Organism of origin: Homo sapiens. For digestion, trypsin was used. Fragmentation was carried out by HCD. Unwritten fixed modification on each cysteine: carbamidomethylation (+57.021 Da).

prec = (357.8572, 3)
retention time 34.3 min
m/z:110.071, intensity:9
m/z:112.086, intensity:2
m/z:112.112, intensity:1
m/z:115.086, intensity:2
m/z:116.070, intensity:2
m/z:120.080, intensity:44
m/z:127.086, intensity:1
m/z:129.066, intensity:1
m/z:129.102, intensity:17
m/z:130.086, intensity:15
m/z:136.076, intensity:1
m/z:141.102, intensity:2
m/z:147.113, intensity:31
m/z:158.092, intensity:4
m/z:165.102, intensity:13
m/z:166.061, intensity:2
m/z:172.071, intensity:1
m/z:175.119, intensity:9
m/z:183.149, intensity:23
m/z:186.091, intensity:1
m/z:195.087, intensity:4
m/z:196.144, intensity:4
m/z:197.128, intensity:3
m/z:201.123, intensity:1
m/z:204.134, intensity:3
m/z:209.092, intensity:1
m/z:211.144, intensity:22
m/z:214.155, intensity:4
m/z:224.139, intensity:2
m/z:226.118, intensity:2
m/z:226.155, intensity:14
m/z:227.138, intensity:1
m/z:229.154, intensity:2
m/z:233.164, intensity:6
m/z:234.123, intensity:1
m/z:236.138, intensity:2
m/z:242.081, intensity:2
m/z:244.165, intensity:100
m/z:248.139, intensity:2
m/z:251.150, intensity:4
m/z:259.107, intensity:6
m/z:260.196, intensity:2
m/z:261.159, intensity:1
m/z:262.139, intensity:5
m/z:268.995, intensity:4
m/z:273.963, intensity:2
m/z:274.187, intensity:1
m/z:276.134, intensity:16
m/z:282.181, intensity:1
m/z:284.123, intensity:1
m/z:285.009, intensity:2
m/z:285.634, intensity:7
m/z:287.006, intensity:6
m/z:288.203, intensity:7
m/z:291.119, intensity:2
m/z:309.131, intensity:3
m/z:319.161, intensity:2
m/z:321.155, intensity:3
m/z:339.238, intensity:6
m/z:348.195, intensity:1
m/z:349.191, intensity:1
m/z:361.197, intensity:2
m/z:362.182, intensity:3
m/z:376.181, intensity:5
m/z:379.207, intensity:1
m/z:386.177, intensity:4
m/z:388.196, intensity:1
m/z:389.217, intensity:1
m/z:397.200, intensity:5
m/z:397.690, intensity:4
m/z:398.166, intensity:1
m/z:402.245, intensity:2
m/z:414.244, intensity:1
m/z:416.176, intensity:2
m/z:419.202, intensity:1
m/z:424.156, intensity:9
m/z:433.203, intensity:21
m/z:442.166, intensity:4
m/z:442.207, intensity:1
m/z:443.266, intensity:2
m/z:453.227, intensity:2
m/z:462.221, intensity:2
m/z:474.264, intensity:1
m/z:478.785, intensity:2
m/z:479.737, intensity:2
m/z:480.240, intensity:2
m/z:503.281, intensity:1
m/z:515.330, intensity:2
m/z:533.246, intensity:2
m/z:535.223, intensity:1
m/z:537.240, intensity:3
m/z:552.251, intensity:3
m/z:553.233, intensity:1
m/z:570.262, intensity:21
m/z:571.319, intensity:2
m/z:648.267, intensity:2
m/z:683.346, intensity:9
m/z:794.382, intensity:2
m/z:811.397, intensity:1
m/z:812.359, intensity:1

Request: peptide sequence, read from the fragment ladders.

The precursor sits at m/z 357.8572 with charge 3+, so the neutral mass is 1070.550 Da.

Starting from water plus a proton (19.018), the y series reads from the C-terminus:
y1 147.113: +128.095 = K
y2 262.139: +115.026 = D
y3 376.181: +114.042 = N
y4 433.203: +57.022 = G
y5 570.262: +137.059 = H
y6 683.346: +113.084 = L/I
y7 811.397: +128.051 = Q
Remainder from the last y ion to MH+: 260.16 = a mass that would fit F + L/I

b series, read from the N-terminus, beginning at a proton (1.007):
b2 261.159: +260.152 = a mass that would fit F + L/I
b3 389.217: +128.058 = Q

The steps fix (260.152 Da)QLHGNDK, where a mass stands for residues that they leave open. Leu and Ile weigh the same, so both are written L.

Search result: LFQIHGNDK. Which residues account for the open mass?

- LF: calculated 260.152, observed 260.152
Calculated mass 1070.551 Da; observed 1070.550 Da.

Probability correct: 99%
Fragment annotation:
imm(H) 110.07
imm(F) 120.08
y1-18 129.10
y1-17 130.09
y1 147.11
a2 233.16
b2 261.16
y2 262.14
y5^2 285.63
internal-HGN 309.13
y3 376.18
internal-QIH 379.21
b3 389.22
b7-17^2 397.20
y7-17^2 397.69
y4-17 416.18
internal-HGND 424.16
y4 433.20
y8^2 479.74
y5-18 552.25
y5-17 553.23
y5 570.26
y6 683.35
y7-17 794.38
y7 811.40